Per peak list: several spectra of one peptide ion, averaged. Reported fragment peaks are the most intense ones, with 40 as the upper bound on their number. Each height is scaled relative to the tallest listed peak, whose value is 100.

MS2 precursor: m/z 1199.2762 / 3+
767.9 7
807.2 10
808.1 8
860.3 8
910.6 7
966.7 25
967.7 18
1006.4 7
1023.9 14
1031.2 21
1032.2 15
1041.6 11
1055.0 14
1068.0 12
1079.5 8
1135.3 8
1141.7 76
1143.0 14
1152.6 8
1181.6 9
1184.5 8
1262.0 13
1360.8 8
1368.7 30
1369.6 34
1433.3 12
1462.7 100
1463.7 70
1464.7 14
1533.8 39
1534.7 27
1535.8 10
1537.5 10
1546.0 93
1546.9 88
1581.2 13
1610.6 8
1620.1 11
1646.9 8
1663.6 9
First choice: SSPYAPQEPVQKPQAINNIAPATNLGTSQSFSPR
Estimated probability: 90%
Chemical formula: C157H247N45O52
Monoisotopic mass: 3594.8067 Da
Explained intensity: 62%
Backbone bonds with an ion: 10 of 33
Source protein: Actin cytoskeleton-regulatory complex protein pan1 (pan1, Q10172)
Species: Schizosaccharomyces pombe
Peaks accounted for:
767.9 7 n/a
807.2 10 n/a
808.1 8 n/a
860.3 8 b8
910.6 7 n/a
966.7 25 b18-H2O^2 or y9
967.7 18 n/a
1006.4 7 n/a
1023.9 14 n/a
1031.2 21 y29^3
1032.2 15 n/a
1041.6 11 n/a
1055.0 14 n/a
1068.0 12 b20^2
1079.5 8 y10
1135.3 8 n/a
1141.7 76 y32^3
1143.0 14 n/a
1152.6 8 n/a
1181.6 9 n/a
1184.5 8 b11
1262.0 13 n/a
1360.8 8 n/a
1368.7 30 y26^2
1369.6 34 n/a
1433.3 12 y27^2
1462.7 100 y14
1463.7 70 y14 isotope
1464.7 14 n/a
1533.8 39 y15
1534.7 27 y15 isotope
1535.8 10 n/a
1537.5 10 n/a
1546.0 93 y29^2 or b30^2
1546.9 88 n/a
1581.2 13 y30^2
1610.6 8 b31-H2O^2
1620.1 11 n/a
1646.9 8 y16
1663.6 9 n/a

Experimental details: Organism: Schizosaccharomyces pombe. Method used for fragmentation: CID. Fragment masses are of low resolution, good to about 0.5 m/z.